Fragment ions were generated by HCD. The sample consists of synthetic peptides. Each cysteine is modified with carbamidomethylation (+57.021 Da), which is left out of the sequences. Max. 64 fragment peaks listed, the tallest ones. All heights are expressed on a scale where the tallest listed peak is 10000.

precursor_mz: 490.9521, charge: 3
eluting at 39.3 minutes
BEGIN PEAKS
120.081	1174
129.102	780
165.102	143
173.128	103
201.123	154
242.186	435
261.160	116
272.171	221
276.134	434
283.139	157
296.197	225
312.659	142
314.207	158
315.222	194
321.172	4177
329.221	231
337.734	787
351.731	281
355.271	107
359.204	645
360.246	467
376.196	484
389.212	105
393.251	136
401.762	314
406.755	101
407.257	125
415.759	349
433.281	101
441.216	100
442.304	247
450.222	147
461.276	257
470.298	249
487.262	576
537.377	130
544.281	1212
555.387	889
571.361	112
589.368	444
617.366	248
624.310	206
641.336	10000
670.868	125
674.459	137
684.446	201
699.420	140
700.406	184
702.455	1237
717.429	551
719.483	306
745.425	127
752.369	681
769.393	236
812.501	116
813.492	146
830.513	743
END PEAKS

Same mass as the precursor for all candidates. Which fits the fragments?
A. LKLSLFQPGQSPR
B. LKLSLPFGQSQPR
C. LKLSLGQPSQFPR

Answer: A, LKLSLFQPGQSPR. b and y ions matched to peaks: 15 for A, 6 for B and 5 for C.

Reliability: 0.99
Explained peaks: y2 (272.171), y3 (359.204), y4 (487.262), y5 (544.281), y6 (641.336), y6^2+ (321.172), y7 (769.393), b2 (242.186), b3 (355.271), b4 (442.304), b5 (555.387), b6 (702.455), b6^2+ (351.731), b7 (830.513), b7^2+ (415.759), y6-NH3 (624.310), y6-NH3^2+ (312.659), y7-NH3 (752.369), y7-H2O^2+ (376.196), y8-NH3^2+ (450.222), y12-NH3^2+ (670.868), b5-H2O (537.377), b6-H2O (684.446), b7-H2O (812.501), b7-NH3 (813.492), b7-H2O^2+ (406.755), a6 (674.459), internal LS-CO (173.128), internal LS (201.123), internal LF (261.160), internal FQ (276.134), internal QPG (283.139), internal LSL-H2O (296.197), internal LSL (314.207), internal KLS (329.221), internal LSLF (461.276), immonium F (120.081)